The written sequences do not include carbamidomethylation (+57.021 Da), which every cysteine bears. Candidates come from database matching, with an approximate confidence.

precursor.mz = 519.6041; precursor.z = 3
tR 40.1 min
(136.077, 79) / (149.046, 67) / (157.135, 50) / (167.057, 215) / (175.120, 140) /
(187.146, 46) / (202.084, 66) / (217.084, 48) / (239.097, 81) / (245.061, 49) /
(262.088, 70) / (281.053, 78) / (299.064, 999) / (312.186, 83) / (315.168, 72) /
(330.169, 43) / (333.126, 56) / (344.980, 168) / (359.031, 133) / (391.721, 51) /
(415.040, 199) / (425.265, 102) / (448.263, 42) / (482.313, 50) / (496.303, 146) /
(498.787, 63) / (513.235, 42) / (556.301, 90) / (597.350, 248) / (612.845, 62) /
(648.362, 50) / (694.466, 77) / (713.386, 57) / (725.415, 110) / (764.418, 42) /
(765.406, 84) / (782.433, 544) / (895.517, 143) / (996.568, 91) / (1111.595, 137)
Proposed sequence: M[Oxidation]NALDTLGQTALHR
Estimated confidence: confident
Calculated mass: 1555.7777 Da
Precursor mass error: +8.2 ppm
Share of listed intensity explained: 49%
Bond coverage: 11 of 13
Source protein: Poly [ADP-ribose] polymerase tankyrase-1 (TNKS, O95271)
Protein positions: 584-597
Organism: Homo sapiens
Precursor neutral mass: 1555.790 Da
Peaks accounted for: [(175.120, "y1"), (217.084, "internal DT"), (245.061, "b2-NH3"), (262.088, "b2"), (330.169, "internal LDT"), (333.126, "b3"), (391.721, "y7++"), (425.265, "y3"), (448.263, "y8++"), (496.303, "y4"), (498.787, "y9++"), (556.301, "y10++"), (597.350, "y5"), (612.845, "y11++"), (648.362, "y12++"), (725.415, "y6"), (764.418, "y7-H2O"), (765.406, "y7-NH3"), (782.433, "y7"), (895.517, "y8"), (996.568, "y9"), (1111.595, "y10")]

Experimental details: The sample was prepared from Homo sapiens. The protease used was trypsin. Fragmentation mode: HCD.